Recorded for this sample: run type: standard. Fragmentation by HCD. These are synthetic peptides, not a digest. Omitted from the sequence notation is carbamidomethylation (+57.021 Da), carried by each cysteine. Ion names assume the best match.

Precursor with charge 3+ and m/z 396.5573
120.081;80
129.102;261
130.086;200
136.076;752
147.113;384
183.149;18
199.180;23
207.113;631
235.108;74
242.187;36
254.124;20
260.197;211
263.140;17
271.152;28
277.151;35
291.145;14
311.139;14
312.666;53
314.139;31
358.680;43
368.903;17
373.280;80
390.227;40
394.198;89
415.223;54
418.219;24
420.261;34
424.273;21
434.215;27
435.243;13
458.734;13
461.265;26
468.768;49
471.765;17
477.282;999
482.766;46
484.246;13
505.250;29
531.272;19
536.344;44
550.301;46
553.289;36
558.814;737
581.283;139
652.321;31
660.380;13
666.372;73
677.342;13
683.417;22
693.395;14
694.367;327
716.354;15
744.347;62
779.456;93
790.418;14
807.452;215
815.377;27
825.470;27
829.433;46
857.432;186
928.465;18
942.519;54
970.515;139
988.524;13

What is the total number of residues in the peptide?
A total of 9 residues.

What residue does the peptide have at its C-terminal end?
K, that is, lysine.

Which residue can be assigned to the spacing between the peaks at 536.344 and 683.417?
Here the gap is 147.073, a match for phenylalanine (F) with its residue mass of 147.068.

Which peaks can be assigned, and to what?
* 147.11 = y1 +K
* 260.20 = y2 +L
* 373.28 = y3 +L
* 536.34 = y4 +Y
* 683.42 = y5 +F
* 420.26 = y6^2 +R
* 477.28 = y7^2 +N
* 558.81 = y8^2 +Y
* 235.11 = b2 +AY
* 505.25 = b4 +NR
* 652.32 = b5 +F
* 815.38 = b6 +Y
* 928.47 = b7 +L
* 129.10 = y1-18
* 130.09 = y1-17
* 242.19 = y2-18
* 468.77 = y7-17^2
* 550.30 = y8-17^2
* 207.11 = a2
* 271.15 = internal NR
* 311.14 = internal FY
* 418.22 = internal NRF
* 434.22 = internal YNR
* 581.28 = internal YNRF
* 120.08 = imm. F
* 136.08 = imm. Y

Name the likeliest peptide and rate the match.
AYNRFYLLK (0.99)

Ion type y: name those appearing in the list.
y1, y2, y3, y4, y5, y6, y7 and y8.

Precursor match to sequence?
Computed m/z 396.5572, giving +0.2 ppm error.

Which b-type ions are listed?
b2, b4, b5, b6 and b7.

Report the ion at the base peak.
Ion y7^2 is the peak at m/z 477.282: the last 7 residues (NRFYLLK), charge 2+.